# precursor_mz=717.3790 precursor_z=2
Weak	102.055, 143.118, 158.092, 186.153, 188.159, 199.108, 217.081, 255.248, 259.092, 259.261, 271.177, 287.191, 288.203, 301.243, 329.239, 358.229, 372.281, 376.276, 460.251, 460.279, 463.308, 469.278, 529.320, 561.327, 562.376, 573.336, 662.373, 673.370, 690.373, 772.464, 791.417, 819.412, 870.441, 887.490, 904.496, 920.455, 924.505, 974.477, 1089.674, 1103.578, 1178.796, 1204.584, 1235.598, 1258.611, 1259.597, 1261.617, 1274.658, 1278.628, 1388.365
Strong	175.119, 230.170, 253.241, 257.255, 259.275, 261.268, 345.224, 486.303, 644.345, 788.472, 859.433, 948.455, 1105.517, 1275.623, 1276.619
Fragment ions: 175.119 = y1 | 288.203 = y2 | 486.303 = y4 | 974.477 = y8 | 1105.517 = y9 | 329.239 = b1 | 460.279 = b2 | 561.327 = b3 | 690.373 = b4 | 819.412 = b5 | 948.455 = b6 | 158.092 = y1-17 | 271.177 = y2-17 | 469.278 = y4-17 | 301.243 = a1 | 662.373 = a4 | 791.417 = a5 | 920.455 = a6 | 102.055 = E immonium | 230.170 = intact tag
Sequence: (tmt)-VMTEEEPTIR
How sure: 99%
Chemical formula: C58[13C]4H105N14[15N]O21S
Precursor error: -0.0 ppm
Protein's organism: Mytilus galloprovincialis
Precursor neutral mass: 1432.743 Da

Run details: Taxonomy: Mytilus galloprovincialis. Experimental condition: run type: fraction series; material: gills; mixed conditions: control, solvent control (acetone) and TDCPP 10 µg/L at 7 and 28 days; extract: high pH reversed-phase peptide fraction; fraction: fraction 1. Proteins were digested with trypsin. Data acquired on LTQ Orbitrap Elite.